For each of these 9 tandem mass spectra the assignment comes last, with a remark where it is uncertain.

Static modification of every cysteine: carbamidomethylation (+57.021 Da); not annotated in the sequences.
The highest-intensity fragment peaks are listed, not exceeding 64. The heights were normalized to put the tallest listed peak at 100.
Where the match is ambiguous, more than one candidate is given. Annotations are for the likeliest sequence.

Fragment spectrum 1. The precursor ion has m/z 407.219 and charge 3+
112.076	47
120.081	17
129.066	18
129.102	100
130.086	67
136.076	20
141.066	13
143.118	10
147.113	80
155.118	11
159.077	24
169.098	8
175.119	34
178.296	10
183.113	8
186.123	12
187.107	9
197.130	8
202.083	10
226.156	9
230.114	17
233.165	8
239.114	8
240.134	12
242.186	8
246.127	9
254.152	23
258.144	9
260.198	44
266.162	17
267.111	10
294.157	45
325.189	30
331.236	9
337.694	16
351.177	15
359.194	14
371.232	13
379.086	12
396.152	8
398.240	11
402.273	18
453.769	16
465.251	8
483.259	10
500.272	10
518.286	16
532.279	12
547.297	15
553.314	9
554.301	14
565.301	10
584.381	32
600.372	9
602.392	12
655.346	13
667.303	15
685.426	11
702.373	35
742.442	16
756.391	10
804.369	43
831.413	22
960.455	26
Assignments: y1 (147.113), y2 (260.198), y4 (518.286), y5 (655.346), y6 (756.391), y9++ (532.279), b2 (294.157), b3 (351.177), b5 (565.301), b6 (702.373), b7 (831.413), b8 (960.455), y1-NH3 (130.086), y2-H2O (242.186), y3-H2O (371.232), y4-H2O (500.272), b5-H2O (547.297), a1 (129.102), a2 (266.162), TH internal (239.114), HE internal (267.111), HEE internal (396.152)
Matches:
1) K(fo)HGLTHEELK - 75%
2) (fo)-KHGLTHEELK - 15%
The site of the modification is ambiguous.
Taxon: Mus musculus
Measured neutral mass: 1218.635 Da

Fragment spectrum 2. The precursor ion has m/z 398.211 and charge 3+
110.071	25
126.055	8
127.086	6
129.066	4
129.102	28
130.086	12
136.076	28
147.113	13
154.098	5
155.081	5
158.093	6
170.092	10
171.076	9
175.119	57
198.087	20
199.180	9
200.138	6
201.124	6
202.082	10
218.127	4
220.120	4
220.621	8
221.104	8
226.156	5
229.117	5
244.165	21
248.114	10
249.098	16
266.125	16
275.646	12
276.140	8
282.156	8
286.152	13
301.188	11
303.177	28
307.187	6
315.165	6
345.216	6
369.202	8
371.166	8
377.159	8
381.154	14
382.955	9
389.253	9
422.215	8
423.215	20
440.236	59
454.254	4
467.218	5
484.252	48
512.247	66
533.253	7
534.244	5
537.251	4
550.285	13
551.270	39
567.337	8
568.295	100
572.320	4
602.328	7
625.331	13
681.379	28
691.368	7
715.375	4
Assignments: y1 (175.119), y2 (303.177), y3 (440.236), y3++ (220.621), y4 (568.295), y5 (681.379), b5 (512.247), b6 (625.331), y1-NH3 (158.093), y2-NH3 (286.152), y4-H2O (550.285), y4-NH3 (551.270), y4-NH3++ (276.140), b2-H2O (198.087), b4-H2O (381.154), a5 (484.252), QH internal (266.125), imm. H (110.071)
Matches:
1) QSS(-h2o)NLIQHQR - 50%
2) QS(-h2o)SNLIQHQR - 40%
The site of the modification is ambiguous.
Measured neutral mass: 1191.611 Da

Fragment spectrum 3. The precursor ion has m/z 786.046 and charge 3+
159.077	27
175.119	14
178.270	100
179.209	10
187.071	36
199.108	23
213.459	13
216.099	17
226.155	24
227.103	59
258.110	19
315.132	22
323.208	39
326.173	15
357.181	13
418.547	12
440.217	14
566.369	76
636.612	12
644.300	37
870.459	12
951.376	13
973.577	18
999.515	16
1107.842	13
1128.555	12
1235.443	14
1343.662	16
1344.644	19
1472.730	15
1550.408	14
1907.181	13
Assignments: y1 (175.119), y7 (870.459), y8 (999.515), y11 (1343.662), b2 (187.071), b3 (258.110), b4 (315.132), b7 (644.300), a2 (159.077), LQD internal (357.181)
Matches:
1) DAAGLESQLQDTQELLQEET(-h2o)R - 15%
2) DAAGLESQLQDTQELLQE(-h2o)ETR - 10%
3) DAAGLESQLQDTQELLQEE(-h2o)TR - 10%
The site of the modification is ambiguous.
Measured neutral mass: 2355.116 Da

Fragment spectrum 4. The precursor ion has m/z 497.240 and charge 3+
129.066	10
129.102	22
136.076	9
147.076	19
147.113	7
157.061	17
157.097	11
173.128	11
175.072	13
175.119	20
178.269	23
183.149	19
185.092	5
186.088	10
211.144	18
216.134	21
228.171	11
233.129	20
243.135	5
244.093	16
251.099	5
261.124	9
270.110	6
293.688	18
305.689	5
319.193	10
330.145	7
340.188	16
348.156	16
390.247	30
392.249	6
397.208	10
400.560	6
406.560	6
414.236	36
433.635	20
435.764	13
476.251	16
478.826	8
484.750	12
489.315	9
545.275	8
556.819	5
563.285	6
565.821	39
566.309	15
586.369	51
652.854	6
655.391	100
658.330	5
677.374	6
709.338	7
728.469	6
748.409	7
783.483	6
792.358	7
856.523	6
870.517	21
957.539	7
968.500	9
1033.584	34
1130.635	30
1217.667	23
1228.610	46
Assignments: y1 (175.119), y3 (390.247), y4 (489.315), y5 (586.369), y5++ (293.688), y8 (968.500), y8++ (484.750), y10 (1228.610), y11++ (658.330), b2 (175.072), y6-H3PO4 (655.391), y7-H3PO4 (783.483), y7-H3PO4++ (392.249), y8-H3PO4 (870.517), y8-H3PO4++ (435.764), y9-H3PO4 (1033.584), y10-H3PO4 (1130.635), y10-H3PO4++ (565.821), y11-H3PO4 (1217.667), y12-H3PO4++ (652.854), b2-H2O (157.061), b3-H2O (244.093), a2 (147.076), SP-CO internal (157.097), SP internal (185.092), SK internal (216.134), PY-CO internal (233.129), PY internal (261.124), SPY-H2O internal (330.145), SPY internal (348.156), PYSK internal (476.251), imm. Y (136.076)
Matches:
1) SSSPYSKS(ph)PVSKR - 99%
Cleavages seen: 7 of 12
Measured neutral mass: 1488.698 Da

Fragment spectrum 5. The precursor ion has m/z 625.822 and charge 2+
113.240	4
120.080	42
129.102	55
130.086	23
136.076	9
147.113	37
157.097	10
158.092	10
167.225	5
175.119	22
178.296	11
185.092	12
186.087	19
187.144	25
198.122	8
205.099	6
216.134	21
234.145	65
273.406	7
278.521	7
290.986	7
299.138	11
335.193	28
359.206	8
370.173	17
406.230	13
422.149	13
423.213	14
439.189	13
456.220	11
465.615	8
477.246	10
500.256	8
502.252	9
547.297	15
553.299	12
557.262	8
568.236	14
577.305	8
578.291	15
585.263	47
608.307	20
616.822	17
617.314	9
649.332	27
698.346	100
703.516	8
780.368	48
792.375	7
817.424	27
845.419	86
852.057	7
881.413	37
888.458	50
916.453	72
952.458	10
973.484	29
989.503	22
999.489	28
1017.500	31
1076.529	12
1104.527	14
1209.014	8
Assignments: y1 (147.113), y2 (234.145), y3 (335.193), y4 (406.230), y5 (553.299), b2 (185.092), b4 (456.220), b5 (585.263), b6 (698.346), b7 (845.419), b7++ (423.213), b8 (916.453), b9 (1017.500), b10 (1104.527), y1-H2O (129.102), y1-NH3 (130.086), y2-H2O (216.134), b4-NH3 (439.189), b5-NH3 (568.236), b9-H2O (999.489), a2 (157.097), a7 (817.424), a8 (888.458), a9 (989.503), p-H2O++ (616.822), p-NH3++ (617.314), imm. F (120.080)
Matches:
1) (+26)-ASRDEIFATSK - 90%
Cleavages seen: 8 of 10
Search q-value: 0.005
Taxon: Mus musculus
Measured neutral mass: 1249.629 Da

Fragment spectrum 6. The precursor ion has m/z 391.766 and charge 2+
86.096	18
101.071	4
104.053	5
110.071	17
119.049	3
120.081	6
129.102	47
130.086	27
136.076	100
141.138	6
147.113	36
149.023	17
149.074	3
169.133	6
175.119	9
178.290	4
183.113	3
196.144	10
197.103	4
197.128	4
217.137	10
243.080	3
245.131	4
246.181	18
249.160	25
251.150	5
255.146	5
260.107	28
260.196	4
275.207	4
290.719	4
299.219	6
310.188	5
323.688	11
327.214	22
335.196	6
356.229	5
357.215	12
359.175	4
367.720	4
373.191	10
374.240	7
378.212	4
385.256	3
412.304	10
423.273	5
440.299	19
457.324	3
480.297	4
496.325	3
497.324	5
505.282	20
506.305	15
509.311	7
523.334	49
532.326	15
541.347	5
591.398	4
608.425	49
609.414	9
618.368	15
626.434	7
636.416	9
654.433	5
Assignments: y1 (147.113), y2 (260.196), b3 (327.214), b4 (440.299), b5 (523.334), b6 (636.416), y1-H2O (129.102), y1-NH3 (130.086), b2-NH3 (197.103), b3-NH3 (310.188), b4-NH3 (423.273), b5-NH3 (506.305), a3 (299.219), a4 (412.304), a6 (608.425), imm. L/I (86.096)
Matches:
1) RGILT(-h2o)LK - 90%
Cleavages seen: 4 of 6
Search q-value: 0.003
Measured neutral mass: 781.517 Da

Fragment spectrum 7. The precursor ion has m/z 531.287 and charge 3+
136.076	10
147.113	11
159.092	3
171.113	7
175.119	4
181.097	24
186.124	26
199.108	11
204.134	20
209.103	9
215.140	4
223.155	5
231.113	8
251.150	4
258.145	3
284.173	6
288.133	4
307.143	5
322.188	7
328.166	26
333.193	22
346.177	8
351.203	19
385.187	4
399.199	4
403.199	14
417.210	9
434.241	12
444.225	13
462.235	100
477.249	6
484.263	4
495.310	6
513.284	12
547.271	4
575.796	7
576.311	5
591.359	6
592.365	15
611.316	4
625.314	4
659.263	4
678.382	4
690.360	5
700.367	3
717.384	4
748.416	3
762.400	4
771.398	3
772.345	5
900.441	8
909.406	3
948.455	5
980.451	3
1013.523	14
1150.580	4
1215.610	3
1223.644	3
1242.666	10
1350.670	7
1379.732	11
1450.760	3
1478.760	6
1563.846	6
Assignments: y1 (147.113), y6 (771.398), y7 (900.441), y8 (1013.523), y9 (1150.580), y9++ (575.796), y10++ (611.316), y12++ (717.384), b3 (258.145)
Matches:
1) TGVLAHLEEE(-h2o)RDLK - 10%
2) TGVLAHLEE(-h2o)ERDLK - 10%
3) TGVLAHLEEERD(-h2o)LK - 10%
4) TGVLAHLE(-h2o)EERDLK - 5%
The site of the modification is ambiguous.
Measured neutral mass: 1590.839 Da

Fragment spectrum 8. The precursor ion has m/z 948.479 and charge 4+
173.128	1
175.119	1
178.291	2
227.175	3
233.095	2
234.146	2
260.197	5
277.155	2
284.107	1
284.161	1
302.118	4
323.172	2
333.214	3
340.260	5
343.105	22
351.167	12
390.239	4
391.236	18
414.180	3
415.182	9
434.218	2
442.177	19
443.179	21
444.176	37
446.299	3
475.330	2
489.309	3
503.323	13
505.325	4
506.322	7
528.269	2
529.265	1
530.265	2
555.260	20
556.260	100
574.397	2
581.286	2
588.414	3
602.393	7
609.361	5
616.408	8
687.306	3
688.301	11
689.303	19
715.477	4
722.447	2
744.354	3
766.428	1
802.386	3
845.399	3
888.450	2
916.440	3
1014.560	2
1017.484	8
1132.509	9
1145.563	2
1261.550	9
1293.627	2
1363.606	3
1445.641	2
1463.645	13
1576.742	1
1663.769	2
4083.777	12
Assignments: y1 (175.119), y3 (434.218), y4 (581.286), y5 (744.354), y6 (845.399), y7 (916.440), y8 (1017.484), y9 (1132.509), y10 (1261.550), y11++ (688.301)
Matches:
1) GRFAFSLETSASTAYLQINNLKNEDTATYFCVR isolated at M+3 - 75%
2) GRFAFSLETSASTAYLQINN(deam)LKNEDTATYFCVR isolated at M+2 - 5%
3) GRFAFSLETSASTAYLQIN(deam)NLKNEDTATYFCVR isolated at M+2 - 5%
A deamidated peptide is hard to tell from a heavier isotope of the unmodified one.
Taxon: Mus musculus
Measured neutral mass: 3789.887 Da (M+3 peak)

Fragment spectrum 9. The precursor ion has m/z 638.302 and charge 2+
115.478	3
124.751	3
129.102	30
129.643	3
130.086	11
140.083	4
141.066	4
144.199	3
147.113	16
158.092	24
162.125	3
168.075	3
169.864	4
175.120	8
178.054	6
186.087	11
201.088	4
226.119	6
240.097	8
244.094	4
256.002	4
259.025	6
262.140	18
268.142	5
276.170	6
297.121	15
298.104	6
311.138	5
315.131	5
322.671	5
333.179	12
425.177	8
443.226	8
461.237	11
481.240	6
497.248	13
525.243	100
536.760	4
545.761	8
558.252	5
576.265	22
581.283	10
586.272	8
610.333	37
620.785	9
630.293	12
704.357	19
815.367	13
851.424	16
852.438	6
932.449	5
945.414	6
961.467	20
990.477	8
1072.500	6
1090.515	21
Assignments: no ion series assigned
Matches: no reliable match
Measured neutral mass: 1274.589 Da

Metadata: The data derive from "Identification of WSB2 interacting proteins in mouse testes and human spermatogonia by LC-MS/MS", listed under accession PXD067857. The study covers Homo sapiens and Mus musculus. Experimental condition: material: testis lysate; treatment: control IgG pull-down. Proteins were digested with trypsin. The instrument in this experiment was Orbitrap Fusion Lumos. Charge deconvolution was applied to those fragments whose charge was readable.